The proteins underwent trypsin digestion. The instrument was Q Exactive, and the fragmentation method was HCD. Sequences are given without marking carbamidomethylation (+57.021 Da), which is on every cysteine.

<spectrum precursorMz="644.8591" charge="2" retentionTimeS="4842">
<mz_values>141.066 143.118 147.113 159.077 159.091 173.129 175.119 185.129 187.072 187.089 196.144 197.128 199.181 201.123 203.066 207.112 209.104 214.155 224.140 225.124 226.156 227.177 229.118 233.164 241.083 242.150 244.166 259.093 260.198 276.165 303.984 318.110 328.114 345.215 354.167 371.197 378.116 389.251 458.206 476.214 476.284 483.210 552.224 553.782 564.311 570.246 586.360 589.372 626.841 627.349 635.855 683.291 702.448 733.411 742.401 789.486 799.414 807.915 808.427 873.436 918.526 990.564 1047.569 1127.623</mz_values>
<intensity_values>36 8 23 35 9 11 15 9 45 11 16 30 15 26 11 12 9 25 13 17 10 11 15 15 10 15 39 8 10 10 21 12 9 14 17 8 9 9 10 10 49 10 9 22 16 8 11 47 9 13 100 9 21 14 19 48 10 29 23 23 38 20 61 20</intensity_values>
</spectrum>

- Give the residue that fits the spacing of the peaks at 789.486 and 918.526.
  The residue matching the gap of 129.040 is glutamate (E), residue mass 129.043.

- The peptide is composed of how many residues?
  The peptide is 11 residues long.

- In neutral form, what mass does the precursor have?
  First m/z − 1.00728, then × 2: 1287.704 Da.

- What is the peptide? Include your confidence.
  - QLEESLLSLTR - 99%

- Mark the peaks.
  int. SL-CO (173.129); y(1) (175.119); int. LL-CO (199.181); int. SL (201.123); a(2) (214.155); b(2)-H2O (224.140); b(2)-NH3 (225.124); int. LL (227.177); int. EE-H2O (241.083); b(2) (242.150); int. EE (259.093); y(2) (276.165); b(3)-NH3 (354.167); b(3) (371.197); y(3) (389.251); y(4) (476.284); b(4)-NH3 (483.210); b(5)-NH3 (570.246); y(5) (589.372); p-H2O²⁺ (635.855); y(6) (702.448); y(7) (789.486); y(8) (918.526); y(9) (1047.569)